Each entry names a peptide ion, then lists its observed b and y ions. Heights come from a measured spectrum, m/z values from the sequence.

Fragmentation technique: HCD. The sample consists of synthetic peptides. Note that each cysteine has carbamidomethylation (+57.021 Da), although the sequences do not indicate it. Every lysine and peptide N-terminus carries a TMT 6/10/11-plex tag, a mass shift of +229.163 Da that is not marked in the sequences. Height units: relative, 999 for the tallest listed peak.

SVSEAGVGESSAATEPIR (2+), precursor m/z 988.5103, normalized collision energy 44
175.119, 999 [y1+]; 288.203, 80 [y2+]; 317.202, 879 [b1+]; 385.256, 639 [y3+]; 416.271, 330 [b2+]
503.303, 320 [b3+]; 514.298, 20 [y4+]; 615.346, 60 [y5+]; 632.345, 539 [b4+]; 686.383, 70 [y6+]
703.382, 270 [b5+]; 757.420, 40 [y7+]; 760.404, 609 [b6+]; 844.452, 60 [y8+]; 859.472, 190 [b7+]
916.494, 160 [b8+]; 931.484, 120 [y9+]; 1045.536, 80 [b9+]; 1117.548, 70 [y11+]; 1132.568, 40 [b10+]
1219.600, 30 [b11+]; 1273.638, 70 [y13+]; 1344.675, 80 [y14+]; 1560.750, 30 [y16+]

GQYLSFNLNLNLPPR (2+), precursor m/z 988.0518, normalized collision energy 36
175.119, 318 [y1+]; 272.172, 114 [y2+]; 287.192, 409 [b1+]; 369.224, 999 [y3+]; 415.250, 863 [b2+]
482.309, 227 [y4+]; 578.314, 726 [b3+]; 596.352, 114 [y5+]; 691.398, 545 [b4+]; 709.436, 114 [y6+]
778.430, 363 [b5+]; 823.478, 114 [y7+]; 925.498, 159 [b6+]; 936.562, 91 [y8+]; 1039.541, 295 [b7+]
1050.605, 136 [y9+]; 1152.625, 114 [b8+]; 1197.674, 136 [y10+]; 1266.668, 136 [b9+]; 1284.706, 295 [y11+]
1379.752, 45 [b10+]; 1397.790, 136 [y12+]; 1493.795, 68 [b11+]; 1560.853, 68 [y13+]; 1606.879, 23 [b12+]

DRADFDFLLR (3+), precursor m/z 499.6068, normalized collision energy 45
175.119, 659 [y1+]; 251.153, 220 [b2++]; 286.671, 30 [b3++]; 288.203, 130 [y2+]; 344.185, 529 [b4++]
345.197, 150 [b1+]; 401.287, 110 [y3+]; 417.719, 60 [b5++]; 475.232, 999 [b6++]; 501.298, 10 [b2+]
548.355, 320 [y4+]; 548.767, 60 [b7++]; 572.335, 20 [b3+]; 576.812, 20 [y9++]; 663.382, 100 [y5+]
687.362, 40 [b4+]; 810.451, 90 [y6+]; 834.431, 10 [b5+]; 925.478, 30 [y7+]; 949.458, 170 [b6+]
996.515, 30 [y8+]; 1096.526, 20 [b7+]

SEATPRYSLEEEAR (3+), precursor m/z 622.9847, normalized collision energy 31
175.119, 150 [y1+]; 246.156, 649 [y2+]; 317.202, 20 [b1+]; 373.688, 10 [y6++]; 375.199, 70 [y3+]
436.245, 110 [b6++]; 446.245, 110 [b2+]; 504.241, 90 [y4+]; 517.282, 70 [b3+]; 561.293, 20 [b8++]
617.835, 40 [b9++]; 618.330, 190 [b4+]; 625.312, 60 [y10++]; 633.284, 60 [y5+]; 682.356, 220 [b10++]
711.355, 180 [y12++]; 746.368, 60 [y6+]; 746.878, 260 [b11++]; 775.876, 40 [y13++]; 811.399, 999 [b12++]
833.400, 110 [y7+]; 846.918, 190 [b13++]; 996.463, 120 [y8+]

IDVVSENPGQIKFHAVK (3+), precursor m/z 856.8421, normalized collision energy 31
343.254, 333 [b1+]; 376.276, 999 [y1+]; 458.281, 666 [b2+]; 791.995, 666 [y10++]; 830.509, 333 [y5+]
849.017, 666 [y11++]; 870.009, 333 [b12++]; 957.054, 333 [y13++]; 986.536, 333 [b7+]; 1056.123, 666 [y15++]

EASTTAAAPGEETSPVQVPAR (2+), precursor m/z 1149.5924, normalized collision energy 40
175.119, 230 [y1+]; 246.156, 10 [y2+]; 343.209, 380 [y3+]; 359.213, 689 [b1+]; 430.250, 420 [b2+]
442.277, 140 [y4+]; 517.282, 420 [b3+]; 570.336, 80 [y5+]; 618.330, 360 [b4+]; 669.404, 20 [y6+]
719.377, 589 [b5+]; 766.457, 280 [y7+]; 790.414, 809 [b6+]; 853.489, 160 [y8+]; 861.452, 989 [b7+]
932.489, 699 [b8+]; 954.537, 270 [y9+]; 1029.541, 10 [b9+]; 1083.579, 200 [y10+]; 1086.563, 10 [b10+]
1212.622, 40 [y11+]; 1215.605, 30 [b11+]; 1269.643, 120 [y12+]; 1344.648, 30 [b12+]; 1366.696, 999 [y13+]
1437.733, 300 [y14+]; 1445.696, 20 [b13+]; 1508.770, 280 [y15+]; 1532.728, 30 [b14+]; 1579.807, 180 [y16+]
1680.855, 120 [y17+]; 1781.903, 70 [y18+]; 1868.935, 70 [y19+]; 1939.972, 80 [y20+]

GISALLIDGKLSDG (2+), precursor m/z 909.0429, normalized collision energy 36
287.192, 320 [b1+]; 400.276, 410 [b2+]; 487.308, 400 [b3+]; 558.345, 629 [b4+]; 671.429, 749 [b5+]
713.955, 500 [b10++]; 748.440, 60 [y5+]; 770.497, 320 [b11++]; 784.513, 579 [b6+]; 805.462, 999 [y6+]
814.013, 120 [b12++]; 871.527, 849 [b13++]; 897.597, 220 [b7+]; 920.489, 360 [y7+]; 1012.624, 689 [b8+]
1033.573, 280 [y8+]; 1069.646, 50 [b9+]; 1146.657, 210 [y9+]; 1259.741, 110 [y10+]; 1330.778, 110 [y11+]
1417.810, 140 [y12+]

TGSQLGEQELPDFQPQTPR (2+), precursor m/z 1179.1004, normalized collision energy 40
175.119, 140 [y1+]; 272.172, 310 [y2+]; 331.218, 250 [b1+]; 373.219, 80 [y3+]; 388.239, 210 [b2+]
475.271, 370 [b3+]; 501.278, 30 [y4+]; 598.331, 400 [y5+]; 603.330, 679 [b4+]; 716.414, 300 [b5+]
726.389, 70 [y6+]; 773.435, 220 [b6+]; 873.458, 999 [y7+]; 902.478, 320 [b7+]; 988.485, 50 [y8+]
1030.537, 260 [b8+]; 1085.537, 320 [y9+]; 1159.579, 460 [b9+]; 1198.621, 140 [y10+]; 1272.663, 170 [b10+]
1327.664, 60 [y11+]; 1455.723, 60 [y12+]; 1484.743, 70 [b12+]; 1584.765, 20 [y13+]; 1641.787, 110 [y14+]
1754.871, 50 [y15+]